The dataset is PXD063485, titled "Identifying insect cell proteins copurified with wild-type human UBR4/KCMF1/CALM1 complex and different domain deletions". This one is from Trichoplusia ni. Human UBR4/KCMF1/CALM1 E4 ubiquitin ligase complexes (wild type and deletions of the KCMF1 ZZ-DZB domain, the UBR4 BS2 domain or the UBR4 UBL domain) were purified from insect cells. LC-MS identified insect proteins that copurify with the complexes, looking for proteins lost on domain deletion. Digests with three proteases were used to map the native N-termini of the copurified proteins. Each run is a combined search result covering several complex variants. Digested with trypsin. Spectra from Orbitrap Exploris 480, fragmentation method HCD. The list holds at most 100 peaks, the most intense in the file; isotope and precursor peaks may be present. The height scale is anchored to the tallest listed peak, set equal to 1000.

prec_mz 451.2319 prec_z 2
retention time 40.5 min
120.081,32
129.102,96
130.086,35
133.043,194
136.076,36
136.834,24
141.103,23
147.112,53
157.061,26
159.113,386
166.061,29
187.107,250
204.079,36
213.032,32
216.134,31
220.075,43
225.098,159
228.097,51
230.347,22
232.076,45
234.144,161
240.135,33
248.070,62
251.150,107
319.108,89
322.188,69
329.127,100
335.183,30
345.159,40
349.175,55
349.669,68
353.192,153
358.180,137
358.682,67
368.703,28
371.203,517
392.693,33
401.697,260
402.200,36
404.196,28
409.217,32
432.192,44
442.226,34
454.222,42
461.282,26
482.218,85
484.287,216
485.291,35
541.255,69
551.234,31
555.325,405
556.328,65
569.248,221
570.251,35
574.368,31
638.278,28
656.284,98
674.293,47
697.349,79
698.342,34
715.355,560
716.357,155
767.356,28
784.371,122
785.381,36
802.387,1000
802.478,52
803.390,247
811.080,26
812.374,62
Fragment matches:
| m/z | ion |
|---|---|
| 802.387 | y7 |
| 715.355 | y6 |
| 371.203 | y3 |
| 555.325 | y5 |
| 159.113 | a2 |
| 401.697 | y7(2+) |
| 187.107 | b2 |
| 803.390 | y7+i |
| 484.287 | y4 |
| 133.043 | imm C(cam) |
| 234.144 | y2 |
| 225.098 | int HS |
| 716.357 | y6+i |
| 353.192 | y3-H2O |
| 358.180 | y6(2+) |
| 784.371 | y7-H2O |
| 251.150 | int IH |
| 329.127 | b3-H2O |
| 129.102 | y1-H2O |
| 319.108 | int SC(cam)A |
| 482.218 | int C(cam)AIH |
| 697.349 | y6-H2O |
| 322.188 | int AIH |
| 349.669 | y6-NH3(2+) |
| 358.682 | y6(2+)+i |
| 556.328 | y5+i |
| 248.070 | int SC(cam) |
| 349.175 | y6-H2O(2+) |
| 147.112 | y1 |
| 232.076 | int C(cam)A |
| 432.192 | int SC(cam)AI |
| 220.075 | int SC(cam)-CO |
| 345.159 | int C(cam)AI |
| 785.381 | y7-H2O+i |
| 402.200 | y7(2+)+i |
| 204.079 | int C(cam)A-CO |
| 485.291 | y4+i |
| 130.086 | y1-NH3 |
| 442.226 | p-H2O(2+) |
| 392.693 | y7-H2O(2+) |
| 409.217 | int AIHS |
| 216.134 | y2-H2O |
ID: VSC(cam)AIHSK
Match confidence: confident, 99%
Also possible: none found
PTMs: carbamidomethylation on C3
Chemical formula: C37H64N12O12S
Calculated monoisotopic mass: 900.4487 Da
Bond coverage: 7 of 7
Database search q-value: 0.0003
Organism: Trichoplusia ni
Observed mass: 900.449 Da
Peptide ends: one end was not made by the enzyme
Residues whose order the peaks leave open: none